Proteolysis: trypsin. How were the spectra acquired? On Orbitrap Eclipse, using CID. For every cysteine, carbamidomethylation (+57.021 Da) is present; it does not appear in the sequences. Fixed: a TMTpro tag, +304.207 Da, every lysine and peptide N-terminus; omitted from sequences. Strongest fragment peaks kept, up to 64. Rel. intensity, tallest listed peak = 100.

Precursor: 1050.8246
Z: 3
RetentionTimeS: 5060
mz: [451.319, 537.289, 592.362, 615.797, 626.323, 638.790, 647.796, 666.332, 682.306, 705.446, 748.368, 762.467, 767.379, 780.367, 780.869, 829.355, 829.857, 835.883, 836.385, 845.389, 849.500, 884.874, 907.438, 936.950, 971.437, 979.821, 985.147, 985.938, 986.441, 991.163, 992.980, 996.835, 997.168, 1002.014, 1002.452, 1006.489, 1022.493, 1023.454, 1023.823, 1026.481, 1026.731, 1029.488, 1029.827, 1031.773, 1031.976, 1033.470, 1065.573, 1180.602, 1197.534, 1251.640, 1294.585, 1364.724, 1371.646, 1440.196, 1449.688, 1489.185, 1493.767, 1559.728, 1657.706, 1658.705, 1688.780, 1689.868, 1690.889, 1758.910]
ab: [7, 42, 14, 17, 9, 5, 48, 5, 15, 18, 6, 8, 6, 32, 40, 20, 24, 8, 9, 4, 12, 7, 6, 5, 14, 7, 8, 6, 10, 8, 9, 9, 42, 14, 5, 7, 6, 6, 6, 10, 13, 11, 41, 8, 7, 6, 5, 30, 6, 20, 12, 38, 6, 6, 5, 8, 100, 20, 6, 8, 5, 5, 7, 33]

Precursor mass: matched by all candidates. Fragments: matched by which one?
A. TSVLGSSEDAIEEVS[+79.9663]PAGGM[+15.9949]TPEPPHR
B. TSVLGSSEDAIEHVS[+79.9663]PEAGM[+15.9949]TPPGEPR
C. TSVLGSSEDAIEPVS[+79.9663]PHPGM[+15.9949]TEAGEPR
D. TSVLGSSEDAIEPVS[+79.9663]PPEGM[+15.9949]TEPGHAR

D
Matching b and y ions: 12 for A, 12 for B, 16 for C and 19 for D.

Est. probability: 99%
Peaks accounted for: b12 at 1493.77, y12++ at 647.80, y5 at 537.29, y15-H3PO4++ 13C at 780.87, b11 at 1364.72, b15-H3PO4 at 1758.91, y15-H3PO4++ at 780.37, b9 at 1180.60, y15++ 13C at 829.86, b10 at 1251.64, y15++ at 829.36, y15-H3PO4 at 1559.73, b4 at 705.45, y12-CH4SO++ at 615.80, y13-H3PO4++ at 682.31, y9 at 971.44, b3 at 592.36, b6 at 849.50, y12 at 1294.59, parent-CH4SO+++ at 1029.49, y18++ 13C at 986.44, y15 13C at 1658.71, b5 at 762.47, y16-H2O++ at 884.87, y7 at 767.38, y11 at 1197.53, y9-CH4SO at 907.44, y18++ at 985.94, y15 at 1657.71, y18-H3PO4++ at 936.95, y16-H3PO4 at 1688.78, b8 at 1065.57, y12-H2O++ at 638.79, y6 at 666.33